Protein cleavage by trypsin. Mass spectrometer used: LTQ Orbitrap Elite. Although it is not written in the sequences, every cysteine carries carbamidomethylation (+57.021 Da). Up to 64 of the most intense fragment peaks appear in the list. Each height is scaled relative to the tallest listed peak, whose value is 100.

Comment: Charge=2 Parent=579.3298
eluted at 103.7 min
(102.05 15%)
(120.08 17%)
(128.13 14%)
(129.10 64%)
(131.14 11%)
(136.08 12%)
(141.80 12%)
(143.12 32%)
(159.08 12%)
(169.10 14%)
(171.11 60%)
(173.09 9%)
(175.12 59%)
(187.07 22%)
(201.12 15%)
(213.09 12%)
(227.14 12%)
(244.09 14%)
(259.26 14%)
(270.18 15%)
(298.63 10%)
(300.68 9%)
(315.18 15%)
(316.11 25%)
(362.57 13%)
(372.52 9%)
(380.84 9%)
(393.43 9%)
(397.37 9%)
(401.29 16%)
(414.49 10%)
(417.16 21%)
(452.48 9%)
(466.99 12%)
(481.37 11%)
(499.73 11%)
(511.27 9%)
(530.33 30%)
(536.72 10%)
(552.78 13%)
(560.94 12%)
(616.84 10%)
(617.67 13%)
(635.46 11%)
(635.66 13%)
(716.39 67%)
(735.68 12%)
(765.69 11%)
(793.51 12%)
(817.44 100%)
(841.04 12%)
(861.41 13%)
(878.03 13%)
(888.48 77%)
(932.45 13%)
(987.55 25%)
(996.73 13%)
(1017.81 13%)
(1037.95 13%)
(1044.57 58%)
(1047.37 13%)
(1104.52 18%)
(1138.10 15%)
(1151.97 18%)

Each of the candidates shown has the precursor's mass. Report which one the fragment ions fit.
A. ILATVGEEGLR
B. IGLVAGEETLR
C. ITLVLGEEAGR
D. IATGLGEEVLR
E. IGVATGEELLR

It's E: IGVATGEELLR.

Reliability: 99%
Assigned peaks:
817.44  y7
888.48  y8
716.39  y6
171.11  b2
175.12  y1
1044.57  y10
143.12  a2
530.33  y4
987.55  y9
316.11  internal GEE
187.07  internal GE
417.16  internal TGEE
401.29  y3
102.05  immonium E
270.18  b3
159.08  internal TG
173.09  internal AT